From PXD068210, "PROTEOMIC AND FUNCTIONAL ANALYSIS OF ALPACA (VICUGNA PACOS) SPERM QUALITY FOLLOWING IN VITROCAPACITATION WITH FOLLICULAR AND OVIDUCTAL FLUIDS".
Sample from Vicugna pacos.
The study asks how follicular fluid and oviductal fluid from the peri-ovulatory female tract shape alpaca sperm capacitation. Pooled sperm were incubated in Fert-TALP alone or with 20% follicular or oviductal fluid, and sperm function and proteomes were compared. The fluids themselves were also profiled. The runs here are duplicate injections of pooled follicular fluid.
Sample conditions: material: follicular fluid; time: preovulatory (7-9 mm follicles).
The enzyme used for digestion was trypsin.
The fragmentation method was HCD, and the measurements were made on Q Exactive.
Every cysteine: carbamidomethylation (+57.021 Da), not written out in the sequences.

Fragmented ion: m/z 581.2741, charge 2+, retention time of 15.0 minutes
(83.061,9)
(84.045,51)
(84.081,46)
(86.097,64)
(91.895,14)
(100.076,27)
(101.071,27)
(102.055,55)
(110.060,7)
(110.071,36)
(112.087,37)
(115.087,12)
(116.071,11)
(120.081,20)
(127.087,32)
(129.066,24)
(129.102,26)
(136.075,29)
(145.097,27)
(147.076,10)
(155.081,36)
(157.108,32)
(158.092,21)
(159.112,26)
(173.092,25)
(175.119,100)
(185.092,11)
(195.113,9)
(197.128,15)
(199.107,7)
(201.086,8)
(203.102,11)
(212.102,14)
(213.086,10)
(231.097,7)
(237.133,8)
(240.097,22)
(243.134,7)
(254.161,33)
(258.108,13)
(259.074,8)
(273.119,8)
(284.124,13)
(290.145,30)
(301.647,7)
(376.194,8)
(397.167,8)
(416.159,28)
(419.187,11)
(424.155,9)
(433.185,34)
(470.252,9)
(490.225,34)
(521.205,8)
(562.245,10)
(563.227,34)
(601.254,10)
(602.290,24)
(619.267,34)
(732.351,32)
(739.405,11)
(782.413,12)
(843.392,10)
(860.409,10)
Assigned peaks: imm E-H2O 84.05; imm L/I 86.10; imm Q 101.07; imm E 102.06; imm R-NH3 112.09; a2 145.10; b2-H2O 155.08; y1-H2O 157.11; y1-NH3 158.09; b2 173.09; y1 175.12; y2-NH3 273.12; b3-H2O 284.12; y2 290.15; y3 419.19; y4 490.23; y5-H2O 601.25; y5 619.27; y6 732.35; y7 860.41
Candidate peptides:
1. ATEQLEAEDR - 0.99
PTMs: none
Calculated monoisotopic mass: 1160.5309 Da
Precursor mass error: +2.3 ppm
Matched intensity: 48%
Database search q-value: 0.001
From protein: Angiotensinogen (AGT, A0ABM5E5F2)
Protein positions: 82-91
Species: Vicugna pacos